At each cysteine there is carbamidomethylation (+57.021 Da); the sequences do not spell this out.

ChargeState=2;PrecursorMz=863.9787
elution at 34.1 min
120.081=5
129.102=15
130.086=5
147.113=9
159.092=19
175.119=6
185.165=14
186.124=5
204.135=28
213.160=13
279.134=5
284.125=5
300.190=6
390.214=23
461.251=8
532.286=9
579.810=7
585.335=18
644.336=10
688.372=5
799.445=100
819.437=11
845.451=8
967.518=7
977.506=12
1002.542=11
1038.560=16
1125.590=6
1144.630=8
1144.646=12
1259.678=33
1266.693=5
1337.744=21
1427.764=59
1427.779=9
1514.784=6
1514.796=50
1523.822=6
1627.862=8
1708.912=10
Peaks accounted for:
y1: 147.113
y2: 204.135
y3: 390.214
y4: 461.251
y5: 532.286
y10: 1144.646
y11: 1259.678
y13: 1427.764
y14: 1514.796
b2: 213.160
b3: 300.190
b13: 1337.744
b14: 1523.822
y1-H2O: 129.102
y1-NH3: 130.086
y2-H2O: 186.124
a2: 185.165
PAD internal: 284.125
immonium W: 159.092
Proposed sequence: VLSPADKTNVK[Acetyl]AAWGK
Reliability: low, 60%
Other contenders: VLSPADK[Acetyl]TNVKAAWGK [low, 40%]
Too few site-determining ions to place the modification firmly.
Protein: Hemoglobin subunit alpha (HBA1, P69905)
Precursor neutral mass: 1725.943 Da

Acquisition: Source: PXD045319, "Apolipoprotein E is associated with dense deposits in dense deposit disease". The sample was obtained from Homo sapiens. Sample conditions: material: laser-microdissected glomeruli (FFPE kidney biopsy). Digest: trypsin.